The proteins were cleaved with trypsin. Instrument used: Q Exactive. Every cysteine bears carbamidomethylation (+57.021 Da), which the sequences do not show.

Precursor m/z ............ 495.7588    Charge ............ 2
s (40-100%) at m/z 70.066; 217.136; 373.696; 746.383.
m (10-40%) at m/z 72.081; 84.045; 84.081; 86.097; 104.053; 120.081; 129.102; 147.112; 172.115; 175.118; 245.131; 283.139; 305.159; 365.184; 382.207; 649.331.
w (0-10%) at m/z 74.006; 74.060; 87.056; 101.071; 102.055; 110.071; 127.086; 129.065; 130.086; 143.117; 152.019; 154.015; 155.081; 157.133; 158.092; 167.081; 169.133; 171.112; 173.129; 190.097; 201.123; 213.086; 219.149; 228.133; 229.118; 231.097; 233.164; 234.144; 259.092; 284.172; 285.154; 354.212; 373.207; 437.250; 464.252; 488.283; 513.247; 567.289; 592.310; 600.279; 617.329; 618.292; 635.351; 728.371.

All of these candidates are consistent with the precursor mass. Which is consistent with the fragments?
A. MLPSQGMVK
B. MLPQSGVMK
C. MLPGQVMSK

Best fit: C
Matched ions (b and y): 5 for A, 5 for B and 9 for C.

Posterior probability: 99%
Fragment ions:
70.07 → Imm-P
72.08 → Imm-V
84.05 → Imm-Q-NH3
84.08 → Imm-K-NH3
86.10 → Imm-L/I
101.07 → Imm-Q
104.05 → Imm-M
127.09 → PG-CO internal
129.10 → y(1)-H2O
130.09 → y(1)-NH3
147.11 → y(1)
155.08 → PG internal
217.14 → a(2)
228.13 → QV internal
234.14 → y(2)
245.13 → b(2)
283.14 → PGQ internal
285.15 → GQV internal
365.18 → y(3)
373.70 → y(7)++
382.21 → PGQV internal
464.25 → y(4)
513.25 → PGQVM internal
592.31 → y(5)
600.28 → PGQVMS internal
649.33 → y(6)
728.37 → y(7)-H2O
746.38 → y(7)